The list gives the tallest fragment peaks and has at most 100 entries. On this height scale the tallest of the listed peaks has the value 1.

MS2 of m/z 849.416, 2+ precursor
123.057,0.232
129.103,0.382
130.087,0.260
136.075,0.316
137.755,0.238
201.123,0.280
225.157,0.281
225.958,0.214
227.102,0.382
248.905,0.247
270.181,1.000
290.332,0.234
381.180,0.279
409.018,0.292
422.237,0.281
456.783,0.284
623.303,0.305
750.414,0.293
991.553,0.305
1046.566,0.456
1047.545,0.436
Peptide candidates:
#1 LGVLAM(+15.99)SC(+57.02)INELM(+15.99)SK [60%]
Neutral mass: 1696.817 Da
Fragment ions: b3 (270.181); y1-H2O (129.103); y5 (623.303); y3 (381.180); y1-NH3 (130.087)

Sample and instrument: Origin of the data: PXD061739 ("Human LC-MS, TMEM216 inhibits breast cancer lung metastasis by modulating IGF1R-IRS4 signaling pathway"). The biological source of the sample is Homo sapiens. Conditions of this sample: strain: 293FT; material: cells; genotype: Flag-TMEM216 expression; treatment: Flag pull-down, bait TMEM216; extract: anti-Flag affinity eluate, SDS-PAGE gel band. Digestion was done with trypsin. MS instrument: Q Exactive | fragmentation: HCD.